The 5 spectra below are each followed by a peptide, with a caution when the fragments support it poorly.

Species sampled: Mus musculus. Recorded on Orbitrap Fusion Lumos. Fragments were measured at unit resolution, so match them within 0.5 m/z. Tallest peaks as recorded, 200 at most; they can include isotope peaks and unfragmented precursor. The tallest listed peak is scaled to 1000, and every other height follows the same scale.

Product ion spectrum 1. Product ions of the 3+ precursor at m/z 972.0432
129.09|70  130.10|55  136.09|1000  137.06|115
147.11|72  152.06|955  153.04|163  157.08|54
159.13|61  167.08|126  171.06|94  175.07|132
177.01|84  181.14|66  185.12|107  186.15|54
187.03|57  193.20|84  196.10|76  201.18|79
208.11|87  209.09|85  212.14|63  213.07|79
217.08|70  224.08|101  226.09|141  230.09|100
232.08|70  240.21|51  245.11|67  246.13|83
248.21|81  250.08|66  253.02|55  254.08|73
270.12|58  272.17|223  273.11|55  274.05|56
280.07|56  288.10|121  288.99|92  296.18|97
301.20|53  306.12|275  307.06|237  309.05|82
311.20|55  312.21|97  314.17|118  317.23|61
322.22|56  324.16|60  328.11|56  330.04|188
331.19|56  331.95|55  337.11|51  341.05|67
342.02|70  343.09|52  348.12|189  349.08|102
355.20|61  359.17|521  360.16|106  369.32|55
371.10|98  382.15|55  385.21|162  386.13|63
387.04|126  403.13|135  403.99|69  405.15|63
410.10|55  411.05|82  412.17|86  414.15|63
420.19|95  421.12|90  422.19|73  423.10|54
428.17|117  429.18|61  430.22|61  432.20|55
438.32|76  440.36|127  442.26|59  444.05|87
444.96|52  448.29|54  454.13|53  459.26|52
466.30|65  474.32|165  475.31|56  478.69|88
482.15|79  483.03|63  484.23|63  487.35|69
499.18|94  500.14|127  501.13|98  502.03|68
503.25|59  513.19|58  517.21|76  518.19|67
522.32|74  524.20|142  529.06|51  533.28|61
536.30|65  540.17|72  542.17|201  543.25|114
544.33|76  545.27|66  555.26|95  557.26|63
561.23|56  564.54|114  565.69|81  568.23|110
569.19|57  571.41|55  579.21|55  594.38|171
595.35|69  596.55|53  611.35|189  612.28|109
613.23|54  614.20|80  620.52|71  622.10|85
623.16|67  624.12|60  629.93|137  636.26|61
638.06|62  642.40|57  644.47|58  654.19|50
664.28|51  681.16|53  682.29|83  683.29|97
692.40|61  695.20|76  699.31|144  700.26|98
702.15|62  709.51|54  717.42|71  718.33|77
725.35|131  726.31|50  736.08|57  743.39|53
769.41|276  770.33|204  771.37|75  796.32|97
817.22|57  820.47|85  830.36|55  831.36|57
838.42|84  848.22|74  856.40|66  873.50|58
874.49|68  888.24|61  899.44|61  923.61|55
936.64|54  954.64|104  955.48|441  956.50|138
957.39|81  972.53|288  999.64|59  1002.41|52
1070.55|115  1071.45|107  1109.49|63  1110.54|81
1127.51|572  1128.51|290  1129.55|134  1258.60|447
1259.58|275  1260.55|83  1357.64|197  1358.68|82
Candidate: TS[Phospho]PSEGAMANDESAEVMGDGESAHDSPR
Assignment confidence: 80%
Alternative assignments: TSPS[Phospho]EGAMANDESAEVMGDGESAHDSPR (5%); T[Phospho]SPSEGAMANDESAEVMGDGESAHDSPR (5%)
The fragments leave the site open.
Source protein: GTPase-activating protein and VPS9 domain-containing protein 1 (Gapvd1, Q6PAR5); Taxon: Mus musculus
Peaks accounted for for the first candidate: 272.17 is y2, 348.12 is b3-H2O, 355.20 is b4-H3PO4, 359.17 is y3, 360.16 is y3 M+1, 385.21 is y7++, 474.32 is y4, 475.31 is y4 M+1, 484.23 is b5-H3PO4, 564.54 is y11++, 611.35 is y5, 682.29 is y6 or a7, 743.39 is b8-H3PO4, 769.41 is y7, 955.48 is y9, 956.50 is y9 M+1, 1070.55 is y10, 1109.49 is y11-H2O, 1110.54 is y11-NH3, 1127.51 is y11, 1128.51 is y11 M+1, 1258.60 is y12, 1357.64 is y13, 1358.68 is y13 M+1

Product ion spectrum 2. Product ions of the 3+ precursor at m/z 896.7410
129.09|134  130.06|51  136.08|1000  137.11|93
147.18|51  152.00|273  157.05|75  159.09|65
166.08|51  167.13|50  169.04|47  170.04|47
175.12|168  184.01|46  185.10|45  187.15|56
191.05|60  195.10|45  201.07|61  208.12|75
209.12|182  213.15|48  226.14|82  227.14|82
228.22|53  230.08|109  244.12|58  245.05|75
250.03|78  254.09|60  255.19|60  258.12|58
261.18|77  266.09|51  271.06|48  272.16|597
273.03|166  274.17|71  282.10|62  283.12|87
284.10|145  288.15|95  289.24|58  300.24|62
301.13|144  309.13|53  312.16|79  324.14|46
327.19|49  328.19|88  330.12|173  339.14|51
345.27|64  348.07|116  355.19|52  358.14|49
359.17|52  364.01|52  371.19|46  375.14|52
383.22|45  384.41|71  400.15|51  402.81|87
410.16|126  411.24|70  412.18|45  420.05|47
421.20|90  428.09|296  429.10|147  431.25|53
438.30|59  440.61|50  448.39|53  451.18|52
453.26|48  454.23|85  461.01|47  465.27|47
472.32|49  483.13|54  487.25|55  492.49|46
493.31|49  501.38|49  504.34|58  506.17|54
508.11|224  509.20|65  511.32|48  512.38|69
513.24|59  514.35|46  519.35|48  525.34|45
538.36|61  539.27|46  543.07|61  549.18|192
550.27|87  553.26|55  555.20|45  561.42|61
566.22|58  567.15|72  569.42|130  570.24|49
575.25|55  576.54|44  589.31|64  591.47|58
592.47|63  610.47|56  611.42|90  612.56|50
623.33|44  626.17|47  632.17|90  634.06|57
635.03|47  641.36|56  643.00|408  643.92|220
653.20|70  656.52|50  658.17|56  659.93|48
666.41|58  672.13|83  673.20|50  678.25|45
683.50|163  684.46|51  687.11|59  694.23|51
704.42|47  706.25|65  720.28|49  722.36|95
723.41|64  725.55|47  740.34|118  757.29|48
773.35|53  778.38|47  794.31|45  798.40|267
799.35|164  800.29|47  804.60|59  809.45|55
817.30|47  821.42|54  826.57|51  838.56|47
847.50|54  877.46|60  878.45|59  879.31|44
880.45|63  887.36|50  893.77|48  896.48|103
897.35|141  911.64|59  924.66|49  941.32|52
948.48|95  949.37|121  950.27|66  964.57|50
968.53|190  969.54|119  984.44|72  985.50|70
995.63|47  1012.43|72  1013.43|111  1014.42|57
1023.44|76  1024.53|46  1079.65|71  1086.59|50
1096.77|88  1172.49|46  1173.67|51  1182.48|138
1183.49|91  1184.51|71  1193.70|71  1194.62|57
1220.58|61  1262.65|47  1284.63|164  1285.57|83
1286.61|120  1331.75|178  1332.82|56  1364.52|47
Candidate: TQAQHSSPGEM[Oxidation]ASS[Phospho]PQGLDNPALLR
Assignment confidence: 80%
Alternative assignments: TQAQHSSPGEM[Oxidation]AS[Phospho]SPQGLDNPALLR (20%)
The fragments leave the site open.
Source protein: Protein DDI1 homolog 2 (Ddi2, A2ADY9); Taxon: Mus musculus
Peaks accounted for for the first candidate: 175.12 is y1, 230.08 is b2, 283.12 is b3-H2O, 284.10 is b3-NH3 or b5++, 288.15 is y2, 301.13 is b3, 472.32 is y4, 549.18 is b5-NH3, 550.27 is b5-NH3 M+1, 566.22 is b5, 569.42 is y5, 570.24 is y5 M+1, 653.20 is b6, 683.50 is y6, 684.46 is y6 M+1, 722.36 is b7-H2O, 740.34 is b7, 798.40 is y7, 799.35 is y7 M+1, 968.53 is y9, 969.54 is y9 M+1, 1023.44 is b10, 1024.53 is b10 M+1, 1193.70 is y11, 1262.65 is y12-H3PO4

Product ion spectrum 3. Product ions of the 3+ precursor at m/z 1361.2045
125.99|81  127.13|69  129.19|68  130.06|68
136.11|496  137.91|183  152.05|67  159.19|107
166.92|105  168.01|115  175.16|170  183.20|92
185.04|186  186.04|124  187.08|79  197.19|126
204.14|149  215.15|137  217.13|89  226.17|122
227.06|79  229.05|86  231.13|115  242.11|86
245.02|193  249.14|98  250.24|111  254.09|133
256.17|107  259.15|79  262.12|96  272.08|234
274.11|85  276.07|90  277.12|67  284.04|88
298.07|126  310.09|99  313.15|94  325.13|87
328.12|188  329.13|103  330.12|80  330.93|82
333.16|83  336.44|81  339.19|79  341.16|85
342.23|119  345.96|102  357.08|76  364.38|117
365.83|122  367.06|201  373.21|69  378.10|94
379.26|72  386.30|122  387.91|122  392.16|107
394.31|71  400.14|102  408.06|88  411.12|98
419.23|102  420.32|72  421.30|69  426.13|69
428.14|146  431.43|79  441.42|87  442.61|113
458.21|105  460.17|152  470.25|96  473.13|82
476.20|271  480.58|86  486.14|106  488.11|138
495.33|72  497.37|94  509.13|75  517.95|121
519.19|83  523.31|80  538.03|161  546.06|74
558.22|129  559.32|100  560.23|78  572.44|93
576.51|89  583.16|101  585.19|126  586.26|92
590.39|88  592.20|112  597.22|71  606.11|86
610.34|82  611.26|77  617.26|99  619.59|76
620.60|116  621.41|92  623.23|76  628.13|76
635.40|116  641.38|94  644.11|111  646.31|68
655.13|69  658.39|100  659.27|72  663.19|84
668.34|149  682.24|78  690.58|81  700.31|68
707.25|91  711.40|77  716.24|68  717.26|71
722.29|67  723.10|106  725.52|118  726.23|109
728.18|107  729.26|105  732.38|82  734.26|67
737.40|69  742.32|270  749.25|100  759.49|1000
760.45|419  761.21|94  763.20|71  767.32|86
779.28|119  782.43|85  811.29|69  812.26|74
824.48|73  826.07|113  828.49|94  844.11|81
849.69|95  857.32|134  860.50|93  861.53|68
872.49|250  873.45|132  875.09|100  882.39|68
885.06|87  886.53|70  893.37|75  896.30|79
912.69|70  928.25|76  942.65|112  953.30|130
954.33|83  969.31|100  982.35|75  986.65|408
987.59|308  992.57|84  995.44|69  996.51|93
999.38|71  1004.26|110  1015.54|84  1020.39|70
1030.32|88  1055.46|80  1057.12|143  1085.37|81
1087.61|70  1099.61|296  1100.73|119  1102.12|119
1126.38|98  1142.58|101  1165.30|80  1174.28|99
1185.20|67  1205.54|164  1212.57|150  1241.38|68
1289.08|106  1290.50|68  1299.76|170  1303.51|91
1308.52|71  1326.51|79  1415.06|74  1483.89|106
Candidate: no reliable match

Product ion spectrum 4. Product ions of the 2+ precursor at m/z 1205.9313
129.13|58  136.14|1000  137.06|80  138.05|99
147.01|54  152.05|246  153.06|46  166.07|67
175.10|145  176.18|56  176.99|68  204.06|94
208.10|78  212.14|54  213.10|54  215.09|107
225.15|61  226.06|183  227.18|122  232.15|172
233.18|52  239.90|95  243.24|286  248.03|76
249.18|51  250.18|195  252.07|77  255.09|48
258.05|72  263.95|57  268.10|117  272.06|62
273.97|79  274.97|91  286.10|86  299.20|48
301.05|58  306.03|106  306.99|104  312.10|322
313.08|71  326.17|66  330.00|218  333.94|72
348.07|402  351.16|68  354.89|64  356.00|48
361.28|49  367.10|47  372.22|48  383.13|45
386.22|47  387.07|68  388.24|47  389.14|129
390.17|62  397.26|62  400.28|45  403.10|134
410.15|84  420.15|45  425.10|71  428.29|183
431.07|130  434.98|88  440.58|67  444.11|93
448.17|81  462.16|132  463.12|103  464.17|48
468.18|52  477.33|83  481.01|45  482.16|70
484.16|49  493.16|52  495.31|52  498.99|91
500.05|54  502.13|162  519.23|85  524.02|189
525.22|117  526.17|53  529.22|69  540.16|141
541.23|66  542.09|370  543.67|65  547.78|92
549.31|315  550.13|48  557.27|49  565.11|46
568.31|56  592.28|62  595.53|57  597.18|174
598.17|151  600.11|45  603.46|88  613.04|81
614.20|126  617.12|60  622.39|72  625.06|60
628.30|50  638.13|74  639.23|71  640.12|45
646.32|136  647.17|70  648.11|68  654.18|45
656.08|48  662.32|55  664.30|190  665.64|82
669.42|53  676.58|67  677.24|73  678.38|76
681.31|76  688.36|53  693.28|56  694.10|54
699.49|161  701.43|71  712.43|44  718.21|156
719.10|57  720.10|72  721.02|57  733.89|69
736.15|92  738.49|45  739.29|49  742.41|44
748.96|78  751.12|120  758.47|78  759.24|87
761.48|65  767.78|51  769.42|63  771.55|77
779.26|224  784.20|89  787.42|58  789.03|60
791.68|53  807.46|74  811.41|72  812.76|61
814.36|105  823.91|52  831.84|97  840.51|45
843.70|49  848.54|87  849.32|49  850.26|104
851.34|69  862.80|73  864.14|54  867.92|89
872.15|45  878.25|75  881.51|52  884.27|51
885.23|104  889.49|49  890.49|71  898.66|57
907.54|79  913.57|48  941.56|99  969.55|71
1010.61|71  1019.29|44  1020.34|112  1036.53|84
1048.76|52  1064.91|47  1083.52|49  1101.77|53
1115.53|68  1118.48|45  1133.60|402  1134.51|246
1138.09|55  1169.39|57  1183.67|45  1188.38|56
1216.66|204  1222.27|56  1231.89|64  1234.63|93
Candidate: LEEQDSGGS[Phospho]NT[Phospho]PEQDDTSEGR
Assignment confidence: 50%
Alternative assignments: LEEQDS[Phospho]GGSNT[Phospho]PEQDDTSEGR (35%); LEEQDS[Phospho]GGS[Phospho]NTPEQDDTSEGR (10%)
The fragments leave the site open.
Source protein: Microtubule-associated serine/threonine-protein kinase 1 (Mast1, Q9R1L5); Taxon: Mus musculus
Peaks accounted for for the first candidate: 175.10 is y1, 215.09 is a2 or y2-NH3, 225.15 is b2-H2O, 232.15 is y2, 243.24 is b2, 361.28 is y3, 372.22 is b3, 448.17 is y4, 549.31 is y5, 550.13 is y5 M+1, 597.18 is b5-H2O, 646.32 is y6-H2O, 647.17 is y6-H2O M+1, 664.30 is y6, 759.24 is b7, 779.26 is y7, 1020.34 is y18++, 1036.53 is y9, 1133.60 is y10, 1134.51 is y10 M+1

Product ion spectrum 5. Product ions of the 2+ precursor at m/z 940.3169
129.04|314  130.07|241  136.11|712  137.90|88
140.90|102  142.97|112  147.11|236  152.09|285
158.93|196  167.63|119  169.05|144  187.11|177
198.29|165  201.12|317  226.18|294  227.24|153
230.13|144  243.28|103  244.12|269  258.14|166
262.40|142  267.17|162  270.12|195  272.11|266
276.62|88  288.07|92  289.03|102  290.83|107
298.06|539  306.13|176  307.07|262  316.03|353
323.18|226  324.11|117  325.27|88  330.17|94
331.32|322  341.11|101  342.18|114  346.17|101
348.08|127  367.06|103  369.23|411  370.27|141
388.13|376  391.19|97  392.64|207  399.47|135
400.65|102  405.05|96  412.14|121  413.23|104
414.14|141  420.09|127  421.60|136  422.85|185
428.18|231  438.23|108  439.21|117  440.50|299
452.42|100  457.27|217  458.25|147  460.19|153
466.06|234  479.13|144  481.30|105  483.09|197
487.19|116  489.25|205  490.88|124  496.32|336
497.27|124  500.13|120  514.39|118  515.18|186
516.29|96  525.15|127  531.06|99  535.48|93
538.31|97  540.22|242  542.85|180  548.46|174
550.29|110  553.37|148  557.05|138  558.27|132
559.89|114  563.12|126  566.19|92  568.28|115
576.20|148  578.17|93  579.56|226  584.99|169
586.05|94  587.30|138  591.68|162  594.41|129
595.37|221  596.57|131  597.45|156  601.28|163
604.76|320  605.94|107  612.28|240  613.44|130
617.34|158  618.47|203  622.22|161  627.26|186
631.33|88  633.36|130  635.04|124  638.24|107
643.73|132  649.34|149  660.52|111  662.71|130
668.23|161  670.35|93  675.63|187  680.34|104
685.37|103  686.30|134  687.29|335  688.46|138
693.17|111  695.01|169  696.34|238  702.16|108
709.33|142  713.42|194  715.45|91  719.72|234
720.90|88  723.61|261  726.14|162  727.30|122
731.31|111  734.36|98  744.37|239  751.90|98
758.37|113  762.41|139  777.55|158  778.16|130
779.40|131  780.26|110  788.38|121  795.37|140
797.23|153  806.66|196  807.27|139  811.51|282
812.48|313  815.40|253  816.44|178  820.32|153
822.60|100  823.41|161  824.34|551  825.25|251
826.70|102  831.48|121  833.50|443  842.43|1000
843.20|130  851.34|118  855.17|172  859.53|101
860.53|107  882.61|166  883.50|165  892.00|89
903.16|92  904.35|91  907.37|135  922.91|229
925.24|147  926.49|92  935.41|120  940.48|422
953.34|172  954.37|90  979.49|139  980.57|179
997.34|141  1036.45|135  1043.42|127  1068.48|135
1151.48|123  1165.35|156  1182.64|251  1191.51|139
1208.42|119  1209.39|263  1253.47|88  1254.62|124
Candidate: EGEAAGGDHET[Phospho]ESTS[Phospho]DK
Assignment confidence: 45%
Alternative assignments: EGEAAGGDHETES[Phospho]TS[Phospho]DK (20%); EGEAAGGDHETEST[Phospho]S[Phospho]DK (10%); EGEAAGGDHET[Phospho]ES[Phospho]TSDK (10%)
The fragments leave the site open.
Source protein: Phosphatidate cytidylyltransferase 1 (Cds1, P98191); Taxon: Mus musculus
Peaks accounted for for the first candidate: 129.04 is y1-H2O, 147.11 is y1, 169.05 is b2-H2O, 187.11 is b2, 288.07 is a3, 298.06 is b3-H2O, 316.03 is b3, 331.32 is y3-H3PO4, 369.23 is b4-H2O, 370.27 is b4-H2O M+1, 515.18 is b6, 617.34 is y5, 687.29 is b8, 688.46 is b8 M+1, 824.34 is b9, 825.25 is b9 M+1, 953.34 is b10, 954.37 is b10 M+1, 1036.45 is b11-H3PO4